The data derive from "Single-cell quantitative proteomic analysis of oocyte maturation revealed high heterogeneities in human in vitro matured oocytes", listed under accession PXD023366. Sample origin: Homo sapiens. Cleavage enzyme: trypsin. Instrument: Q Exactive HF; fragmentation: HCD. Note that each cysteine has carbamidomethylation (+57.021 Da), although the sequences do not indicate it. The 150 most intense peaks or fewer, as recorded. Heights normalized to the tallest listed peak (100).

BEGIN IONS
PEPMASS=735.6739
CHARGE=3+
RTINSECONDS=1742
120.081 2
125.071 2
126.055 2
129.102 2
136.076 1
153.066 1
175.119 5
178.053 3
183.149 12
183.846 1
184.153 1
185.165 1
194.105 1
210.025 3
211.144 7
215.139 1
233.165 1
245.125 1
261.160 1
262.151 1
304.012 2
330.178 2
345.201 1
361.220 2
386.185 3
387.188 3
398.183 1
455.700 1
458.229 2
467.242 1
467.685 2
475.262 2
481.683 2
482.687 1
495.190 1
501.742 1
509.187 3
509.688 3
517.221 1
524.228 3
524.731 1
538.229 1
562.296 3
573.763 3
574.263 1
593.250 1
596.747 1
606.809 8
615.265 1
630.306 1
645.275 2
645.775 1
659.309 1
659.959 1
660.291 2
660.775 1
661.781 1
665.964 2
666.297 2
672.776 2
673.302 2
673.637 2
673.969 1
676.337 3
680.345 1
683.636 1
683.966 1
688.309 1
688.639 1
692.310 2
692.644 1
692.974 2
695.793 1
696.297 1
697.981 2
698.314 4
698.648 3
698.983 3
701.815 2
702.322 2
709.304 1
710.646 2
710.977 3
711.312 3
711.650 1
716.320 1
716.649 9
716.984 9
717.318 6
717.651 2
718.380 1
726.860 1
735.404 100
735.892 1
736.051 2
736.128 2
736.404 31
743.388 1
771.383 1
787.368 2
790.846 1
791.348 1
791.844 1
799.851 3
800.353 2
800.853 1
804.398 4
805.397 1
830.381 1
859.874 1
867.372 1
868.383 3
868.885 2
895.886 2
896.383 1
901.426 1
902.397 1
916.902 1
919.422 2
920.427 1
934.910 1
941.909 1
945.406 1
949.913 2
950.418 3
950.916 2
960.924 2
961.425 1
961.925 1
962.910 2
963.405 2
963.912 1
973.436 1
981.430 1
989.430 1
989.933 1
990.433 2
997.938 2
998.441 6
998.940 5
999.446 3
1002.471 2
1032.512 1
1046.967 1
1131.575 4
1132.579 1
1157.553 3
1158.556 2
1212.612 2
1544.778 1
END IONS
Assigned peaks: nothing assigned
Best candidate: no confident match
Neutral mass: 2204.000 Da